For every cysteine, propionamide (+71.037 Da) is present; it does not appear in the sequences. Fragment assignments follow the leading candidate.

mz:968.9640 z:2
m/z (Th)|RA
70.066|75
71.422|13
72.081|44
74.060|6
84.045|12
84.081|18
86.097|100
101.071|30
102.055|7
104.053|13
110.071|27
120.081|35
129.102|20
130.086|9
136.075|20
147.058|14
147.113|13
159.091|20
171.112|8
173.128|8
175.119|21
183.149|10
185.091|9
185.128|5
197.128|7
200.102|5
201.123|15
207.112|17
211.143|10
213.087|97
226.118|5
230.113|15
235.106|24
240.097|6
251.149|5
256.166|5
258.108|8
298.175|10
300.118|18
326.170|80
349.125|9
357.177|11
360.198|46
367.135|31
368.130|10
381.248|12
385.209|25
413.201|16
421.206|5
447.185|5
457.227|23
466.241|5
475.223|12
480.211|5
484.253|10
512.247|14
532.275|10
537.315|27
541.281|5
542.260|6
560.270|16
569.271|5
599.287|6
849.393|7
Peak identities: 175.119 (y1 +R) | 360.198 (y3 +GQ) | 475.223 (y4 +D) | 849.393 (y7 +CTV) | 235.106 (b2 +FS) | 447.185 (b4 +PD) | 560.270 (b5 +L) | 542.260 (b5-H2O) | 207.112 (a2) | 532.275 (a5) | 300.118 (int SPD) | 326.170 (int PDL) | 413.201 (int SPDL) | 512.247 (int PDLW) | 569.271 (int PDLWG) | 70.066 (immonium P) | 72.081 (immonium V) | 74.060 (immonium T) | 84.045 (immonium Q-NH3) | 86.097 (immonium L/I) | 101.071 (immonium Q) | 120.081 (immonium F) | 159.091 (immonium W)
Call: FSPDLWGVSVCTVDGQR
Assignment confidence: 90%
Modified residues: only the fixed ones
Formula: C85H129N23O27S
Calculated mass: 1935.9149 Da
Share of listed intensity explained: 52%
Bonds covered: 7 of 16
Species: Homo sapiens
Order taken from the database: F1-S2, P3-D4, W6-V10, C11-V13, G15-Q16

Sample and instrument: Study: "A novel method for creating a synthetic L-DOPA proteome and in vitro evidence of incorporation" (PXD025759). The sample was sourced from Homo sapiens. Sample details: strain: SH-SY5Y; material: cell lysate tryptic digest (pooled, untreated cells); treatment: none (unconverted control digest); dose: none. Proteins were cut into peptides with trypsin. The instrument in this experiment was Q Exactive.